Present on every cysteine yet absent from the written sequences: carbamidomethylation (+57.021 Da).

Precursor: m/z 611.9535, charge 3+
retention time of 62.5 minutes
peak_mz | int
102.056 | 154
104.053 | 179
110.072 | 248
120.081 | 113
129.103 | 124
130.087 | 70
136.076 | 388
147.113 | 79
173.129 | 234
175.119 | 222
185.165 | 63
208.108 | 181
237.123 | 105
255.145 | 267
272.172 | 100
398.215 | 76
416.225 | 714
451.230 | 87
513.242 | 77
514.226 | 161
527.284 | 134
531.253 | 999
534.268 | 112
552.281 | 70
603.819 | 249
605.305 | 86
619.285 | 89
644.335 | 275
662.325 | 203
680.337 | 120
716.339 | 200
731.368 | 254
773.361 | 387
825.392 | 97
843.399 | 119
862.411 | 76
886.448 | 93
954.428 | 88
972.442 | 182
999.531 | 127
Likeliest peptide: EALHTAGYEMSLN[Deamidated]GSPR
Estimated probability: 99%
Backbone bonds with an ion: 11 of 16
Protein match: Actin-binding LIM protein 3 (ABLIM3, O94929)
Residues: 553-569
Organism: Homo sapiens
Neutral mass: 1832.839 Da
Order taken from the database: E1-H4, A6-G7, G14-S15
Peak annotations:
a1: 102.056
immonium M: 104.053
immonium H: 110.072
immonium Y: 136.076
y1: 175.119
y2-NH3: 255.145
y2: 272.172
y4-H2O: 398.215
y4: 416.225
b4: 451.230
y5-H2O: 513.242
y5-NH3: 514.226
y5: 531.253
b5-H2O: 534.268
b5: 552.281
b6-H2O: 605.305
y6: 644.335
b7-H2O: 662.325
b7: 680.337
y7: 731.368
b8-H2O: 825.392
b8: 843.399
y8: 862.411
b9-H2O: 954.428
b9: 972.442

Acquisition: The sample analysed here came from Homo sapiens. Protein cleavage by trypsin. Peptides were fragmented with HCD.